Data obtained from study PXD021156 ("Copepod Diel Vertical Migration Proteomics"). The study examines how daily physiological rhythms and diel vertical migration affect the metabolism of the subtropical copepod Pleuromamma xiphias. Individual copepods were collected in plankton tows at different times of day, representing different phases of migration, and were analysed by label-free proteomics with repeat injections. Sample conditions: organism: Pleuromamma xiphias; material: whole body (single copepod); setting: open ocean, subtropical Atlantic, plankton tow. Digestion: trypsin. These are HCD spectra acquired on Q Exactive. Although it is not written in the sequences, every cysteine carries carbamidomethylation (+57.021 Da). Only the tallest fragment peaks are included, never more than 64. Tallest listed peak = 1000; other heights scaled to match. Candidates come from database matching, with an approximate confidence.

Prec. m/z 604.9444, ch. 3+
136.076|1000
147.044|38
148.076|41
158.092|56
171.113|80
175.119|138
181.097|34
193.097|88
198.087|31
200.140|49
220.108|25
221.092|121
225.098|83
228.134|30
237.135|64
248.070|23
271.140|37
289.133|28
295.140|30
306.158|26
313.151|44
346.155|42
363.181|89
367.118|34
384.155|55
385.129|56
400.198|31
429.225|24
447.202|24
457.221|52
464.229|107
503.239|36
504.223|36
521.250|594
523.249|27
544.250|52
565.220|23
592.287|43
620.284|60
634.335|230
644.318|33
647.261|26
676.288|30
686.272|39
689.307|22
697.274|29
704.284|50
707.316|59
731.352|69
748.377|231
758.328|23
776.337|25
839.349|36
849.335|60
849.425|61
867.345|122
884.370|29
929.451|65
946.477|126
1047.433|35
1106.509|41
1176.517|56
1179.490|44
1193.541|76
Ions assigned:
175.119: y1 +R
306.158: y2 +M
363.181: y3 +G
464.229: y4 +T
521.250: y5 +G
634.335: y6 +L
748.377: y7 +N
849.425: y8 +T
946.477: y9 +P
1106.509: y10 +C
1193.541: y11 +S
221.092: b2 +YG
384.155: b3 +Y
620.284: b5 +VH
707.316: b6 +S
867.345: b7 +C
1179.490: b10 +PTN
158.092: y1-NH3
289.133: y2-NH3
346.155: y3-NH3
447.202: y4-NH3
503.239: y5-H2O
504.223: y5-NH3
731.352: y7-NH3
929.451: y9-NH3
1176.517: y11-NH3
689.307: b6-H2O
849.335: b7-H2O
1047.433: b9-H2O
193.097: a2
592.287: a5
839.349: a7
171.113: LG internal
200.140: NL-CO internal
225.098: HS internal
228.134: NL internal
237.135: VH internal
248.070: SC internal
295.140: PTN-H2O internal
313.151: PTN internal
367.118: HSC-H2O internal
385.129: HSC internal
400.198: YVH internal
457.221: GYVH internal
136.076: Y immonium
Call: YGYVHSCPTNLGTGMR, almost certain
Modifications: only the fixed ones; Calculated mass: 1811.8083 Da; Error: +1.7 ppm; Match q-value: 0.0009; Observed mass: 1811.811 Da; Order not fixed by the main ion series: Y1-G2, V4-H5